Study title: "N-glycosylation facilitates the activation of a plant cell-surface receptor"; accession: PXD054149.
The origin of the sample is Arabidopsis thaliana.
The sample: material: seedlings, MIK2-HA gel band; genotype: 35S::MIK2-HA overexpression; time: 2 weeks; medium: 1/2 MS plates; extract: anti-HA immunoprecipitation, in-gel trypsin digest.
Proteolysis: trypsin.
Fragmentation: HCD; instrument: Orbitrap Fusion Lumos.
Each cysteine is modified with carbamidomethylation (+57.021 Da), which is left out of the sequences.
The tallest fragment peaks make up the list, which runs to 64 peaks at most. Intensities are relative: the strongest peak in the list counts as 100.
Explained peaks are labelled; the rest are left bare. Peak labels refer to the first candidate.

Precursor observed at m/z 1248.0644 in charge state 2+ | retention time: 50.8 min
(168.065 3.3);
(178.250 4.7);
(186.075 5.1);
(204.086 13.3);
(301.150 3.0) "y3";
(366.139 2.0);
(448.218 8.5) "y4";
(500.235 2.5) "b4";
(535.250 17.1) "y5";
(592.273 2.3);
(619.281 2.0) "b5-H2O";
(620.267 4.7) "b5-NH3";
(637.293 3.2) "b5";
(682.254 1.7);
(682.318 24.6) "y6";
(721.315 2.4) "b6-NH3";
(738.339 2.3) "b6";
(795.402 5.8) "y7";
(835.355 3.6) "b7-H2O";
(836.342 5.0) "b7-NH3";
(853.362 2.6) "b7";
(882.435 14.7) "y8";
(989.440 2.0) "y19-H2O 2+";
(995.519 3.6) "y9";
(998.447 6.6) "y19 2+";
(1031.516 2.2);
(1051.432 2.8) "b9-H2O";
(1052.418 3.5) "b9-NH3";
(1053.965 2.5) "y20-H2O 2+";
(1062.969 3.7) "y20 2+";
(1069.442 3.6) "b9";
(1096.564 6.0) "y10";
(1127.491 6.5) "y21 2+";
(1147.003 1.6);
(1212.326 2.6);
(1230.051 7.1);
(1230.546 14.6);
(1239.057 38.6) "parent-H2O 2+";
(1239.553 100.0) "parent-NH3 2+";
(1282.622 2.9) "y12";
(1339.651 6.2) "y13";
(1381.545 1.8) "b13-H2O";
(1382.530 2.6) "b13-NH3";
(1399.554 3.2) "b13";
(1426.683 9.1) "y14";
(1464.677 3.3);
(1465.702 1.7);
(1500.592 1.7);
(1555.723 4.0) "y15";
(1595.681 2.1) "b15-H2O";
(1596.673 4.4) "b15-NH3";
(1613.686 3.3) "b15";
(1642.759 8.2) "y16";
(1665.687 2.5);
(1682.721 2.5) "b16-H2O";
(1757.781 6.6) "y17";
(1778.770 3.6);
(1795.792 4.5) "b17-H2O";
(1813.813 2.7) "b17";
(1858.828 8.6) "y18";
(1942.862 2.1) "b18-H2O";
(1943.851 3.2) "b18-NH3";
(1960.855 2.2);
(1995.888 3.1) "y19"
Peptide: QIEEHTDSESGGETLSIFSFD[-18.0106]GK
P(correct): 0.85
Other contenders: other [0.15]
Formula: C107H159N27O42
Explained intensity: 83%
Bonds covered: 18 of 22